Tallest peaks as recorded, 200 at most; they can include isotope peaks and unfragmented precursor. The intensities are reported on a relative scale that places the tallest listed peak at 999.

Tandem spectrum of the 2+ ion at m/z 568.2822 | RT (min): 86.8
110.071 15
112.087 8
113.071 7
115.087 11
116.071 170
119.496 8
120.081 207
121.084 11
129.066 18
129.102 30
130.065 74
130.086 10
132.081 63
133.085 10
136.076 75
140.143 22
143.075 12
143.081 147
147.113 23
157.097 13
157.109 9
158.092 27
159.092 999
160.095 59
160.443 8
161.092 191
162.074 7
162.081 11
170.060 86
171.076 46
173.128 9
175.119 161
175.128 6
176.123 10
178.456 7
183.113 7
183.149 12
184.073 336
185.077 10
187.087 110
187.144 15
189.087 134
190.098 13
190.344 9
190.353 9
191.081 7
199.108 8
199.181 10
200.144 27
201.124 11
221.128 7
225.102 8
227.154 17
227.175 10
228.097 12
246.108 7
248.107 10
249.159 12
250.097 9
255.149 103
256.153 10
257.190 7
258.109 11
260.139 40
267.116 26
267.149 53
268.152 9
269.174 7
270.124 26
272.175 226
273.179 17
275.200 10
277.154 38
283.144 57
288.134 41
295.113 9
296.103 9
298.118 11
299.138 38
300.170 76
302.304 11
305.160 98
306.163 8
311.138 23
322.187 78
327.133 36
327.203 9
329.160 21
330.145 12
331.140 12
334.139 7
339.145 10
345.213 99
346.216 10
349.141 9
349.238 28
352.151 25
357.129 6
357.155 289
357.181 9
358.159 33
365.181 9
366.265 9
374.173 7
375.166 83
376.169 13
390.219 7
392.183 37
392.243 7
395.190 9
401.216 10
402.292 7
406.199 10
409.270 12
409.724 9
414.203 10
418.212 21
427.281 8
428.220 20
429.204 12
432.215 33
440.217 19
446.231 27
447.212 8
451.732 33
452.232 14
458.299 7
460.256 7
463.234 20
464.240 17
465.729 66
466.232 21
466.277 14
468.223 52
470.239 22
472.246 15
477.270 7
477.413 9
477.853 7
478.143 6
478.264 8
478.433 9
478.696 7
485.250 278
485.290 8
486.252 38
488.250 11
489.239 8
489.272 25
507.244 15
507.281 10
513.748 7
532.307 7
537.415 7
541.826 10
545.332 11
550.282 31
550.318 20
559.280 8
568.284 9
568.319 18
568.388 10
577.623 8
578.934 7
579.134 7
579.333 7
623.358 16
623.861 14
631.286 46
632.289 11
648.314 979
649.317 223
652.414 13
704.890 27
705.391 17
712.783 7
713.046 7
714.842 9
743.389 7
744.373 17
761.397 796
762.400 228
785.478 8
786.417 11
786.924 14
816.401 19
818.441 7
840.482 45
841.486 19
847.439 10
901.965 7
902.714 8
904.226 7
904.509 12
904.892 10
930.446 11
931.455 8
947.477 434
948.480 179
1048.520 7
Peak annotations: y1 +R 175.119 | y2 +F 322.187 | y3 +Y 485.250 | y4 +Y 648.314 | y5 +L 761.397 | y6 +W 947.477 | y7 +T 1048.520 | b2 +ST 189.087 | b3 +W 375.166 | b4 +L 488.250 | y1-H2O 157.109 | y1-NH3 158.092 | y2-NH3 305.160 | y3-NH3 468.223 | y4-NH3 631.286 | y5-NH3 744.373 | y6-NH3 930.446 | y6-NH3^2 465.729 | b2-H2O 171.076 | b3-H2O 357.155 | b4-H2O 470.239 | a2 161.092 | a4 460.256 | precursor-H2O^2 559.280 | precursor^2 568.284 | internal LY-CO 249.159 | internal TW-CO 260.139 | internal TW-H2O 270.124 | internal WL-CO 272.175 | internal LY 277.154 | internal YF-CO 283.144 | internal TW 288.134 | internal YY-CO 299.138 | internal WL 300.170 | internal YF 311.138 | internal YY 327.133 | internal TWL 401.216 | internal LYY 440.217 | internal WLY 463.234 | Imm-R-NH3 112.087 | Imm-F 120.081 | Imm-Y 136.076 | Imm-W 159.092 | Imm-F M+1 121.084 | Imm-W M+1 160.095 | y1 M+1 176.123 | internal WL-CO M+1 273.179 | y2-NH3 M+1 306.163 | b3-H2O M+1 358.159 | b3 M+1 376.169 | y6-NH3^2 M+1 466.232 | y3 M+1 486.252 | y4-NH3 M+1 632.289 | y4 M+1 649.317 | y5 M+1 762.400 | y6-NH3 M+1 931.455 | y6 M+1 948.480
Possible peptides: {"STWLYYFR": "high, 99%"}
Molecular formula: C57H74N12O13
Calculated monoisotopic mass: 1134.5498 Da
Precursor error: +0.0 ppm
Share of listed intensity explained: 70%
Cleavages seen: 7 of 7
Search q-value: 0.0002
Protein: Multidrug resistance-associated abc transporter (A0A0F7SSN3)
Location: 1037-1044
Species: Phaffia rhodozyma

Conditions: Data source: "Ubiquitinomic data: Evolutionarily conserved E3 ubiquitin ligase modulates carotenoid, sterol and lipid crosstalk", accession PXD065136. The sample under study is from Phaffia rhodozyma. Cleaved with trypsin. Acquisition: HCD on Q Exactive HF-X.